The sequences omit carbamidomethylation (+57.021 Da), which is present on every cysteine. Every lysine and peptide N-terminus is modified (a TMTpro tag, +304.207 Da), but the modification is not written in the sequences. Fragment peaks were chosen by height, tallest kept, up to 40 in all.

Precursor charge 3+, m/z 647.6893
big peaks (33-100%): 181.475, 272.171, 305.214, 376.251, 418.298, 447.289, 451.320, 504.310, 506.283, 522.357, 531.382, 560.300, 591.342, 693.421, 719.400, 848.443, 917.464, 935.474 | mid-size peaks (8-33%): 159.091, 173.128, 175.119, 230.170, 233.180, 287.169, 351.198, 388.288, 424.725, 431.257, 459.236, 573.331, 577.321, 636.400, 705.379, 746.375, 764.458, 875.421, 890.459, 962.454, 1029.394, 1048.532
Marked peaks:
y1 +K 451.320
y2 +A 522.357
y3 +N 636.400
y4 +G 693.421
y5 +A 764.458
b1 +A 376.251
b2 +A 447.289
b3 +G 504.310
b4 +S 591.342
b5 +Q 719.400
b6 +E 848.443
b7 +S 935.474
b4-H2O 573.331
b7-H2O 917.464
tag ion 305.214
Candidate peptides: {"AAGSQESLEAGNAK": "99%"}
PTMs: only the fixed ones
Intensity explained: 50%
Organism: Mus musculus
Measured neutral mass: 1940.046 Da
Stretches of unproven order: L8-E9

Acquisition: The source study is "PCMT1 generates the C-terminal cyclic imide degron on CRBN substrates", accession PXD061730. Organisms in this study: Homo sapiens and Mus musculus. Sample details: run type: fraction series; material: hippocampus; tmt channels: wild type and Crbn knockout mice (4 each); fraction: 14. Proteins were digested with trypsin. Fragment spectra were generated by HCD and measured on Orbitrap Eclipse.